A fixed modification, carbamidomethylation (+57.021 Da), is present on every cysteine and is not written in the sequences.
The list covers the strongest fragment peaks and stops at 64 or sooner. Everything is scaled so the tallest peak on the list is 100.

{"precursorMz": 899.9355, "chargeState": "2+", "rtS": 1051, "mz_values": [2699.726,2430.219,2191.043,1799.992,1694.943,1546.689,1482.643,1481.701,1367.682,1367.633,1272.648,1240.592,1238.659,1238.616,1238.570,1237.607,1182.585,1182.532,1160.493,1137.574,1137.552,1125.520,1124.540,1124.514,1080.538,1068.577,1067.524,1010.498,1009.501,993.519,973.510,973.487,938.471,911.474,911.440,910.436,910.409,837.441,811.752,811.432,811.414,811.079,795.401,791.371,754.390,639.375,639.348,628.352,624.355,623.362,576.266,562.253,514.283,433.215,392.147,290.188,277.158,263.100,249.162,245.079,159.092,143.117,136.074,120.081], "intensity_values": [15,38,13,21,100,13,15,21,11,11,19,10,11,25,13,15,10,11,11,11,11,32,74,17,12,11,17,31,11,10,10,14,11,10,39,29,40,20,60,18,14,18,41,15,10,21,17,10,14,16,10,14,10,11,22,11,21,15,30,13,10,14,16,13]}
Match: AVFDELDVDGDSFITR, 0.99
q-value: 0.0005; Neutral mass: 1797.856 Da
Ions assigned:
immonium F	120.081
a2+	143.117
a3+	290.188
b4+	433.215
b5+	562.253
y5+	623.362
y7+	795.401
y8+	910.436
y9+	1009.501
y10+	1124.514
y11+	1237.607
y13+	1481.701

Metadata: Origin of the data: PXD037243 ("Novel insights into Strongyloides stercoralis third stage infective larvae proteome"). Taxon: Strongyloides stercoralis. Recorded for this sample: material: infective third-stage larvae (iL3); time: 3 days agar plate culture; extract: RapiGest SF in TEAB lysate, tryptic digest. The digestion used trypsin. What were the spectra measured on? TripleTOF 5600.